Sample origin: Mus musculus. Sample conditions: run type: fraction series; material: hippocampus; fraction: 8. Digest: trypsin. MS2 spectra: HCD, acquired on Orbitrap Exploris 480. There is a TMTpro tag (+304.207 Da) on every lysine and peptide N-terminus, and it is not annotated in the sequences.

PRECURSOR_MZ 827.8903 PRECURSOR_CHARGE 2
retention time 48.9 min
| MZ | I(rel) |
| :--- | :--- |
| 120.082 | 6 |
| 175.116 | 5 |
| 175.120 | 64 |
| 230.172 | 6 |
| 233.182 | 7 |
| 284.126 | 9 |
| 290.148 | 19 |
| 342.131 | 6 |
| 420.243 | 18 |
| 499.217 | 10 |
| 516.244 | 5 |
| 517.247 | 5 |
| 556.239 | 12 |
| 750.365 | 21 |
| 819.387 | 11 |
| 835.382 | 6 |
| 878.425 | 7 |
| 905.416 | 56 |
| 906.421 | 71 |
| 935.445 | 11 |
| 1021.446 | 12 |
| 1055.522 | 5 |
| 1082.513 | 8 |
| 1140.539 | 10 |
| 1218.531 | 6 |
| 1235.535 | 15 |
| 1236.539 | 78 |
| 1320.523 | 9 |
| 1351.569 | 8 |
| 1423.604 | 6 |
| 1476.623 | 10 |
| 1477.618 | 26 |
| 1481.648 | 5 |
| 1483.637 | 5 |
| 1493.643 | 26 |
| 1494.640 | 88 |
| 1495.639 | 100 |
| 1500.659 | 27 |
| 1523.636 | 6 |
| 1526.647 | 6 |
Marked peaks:
175.120: y1
290.148: y2
516.244: y4
905.416: y9
1235.535: y12
420.243: b1
750.365: b4
878.425: b6
935.445: b7
1082.513: b8
499.217: y4-NH3
556.239: y5-NH3
284.126: internal GPE
342.131: internal PED
120.082: imm. F
Sequence: DSQDAGGFGPEDR
Chance of being right: 0.99
Not ruled out: none
Modifications: only the fixed ones | Mass error: +6.4 ppm | Precursor neutral mass: 1653.766 Da | Stretches of unproven order: S2-D4, A5-G6, P10-E11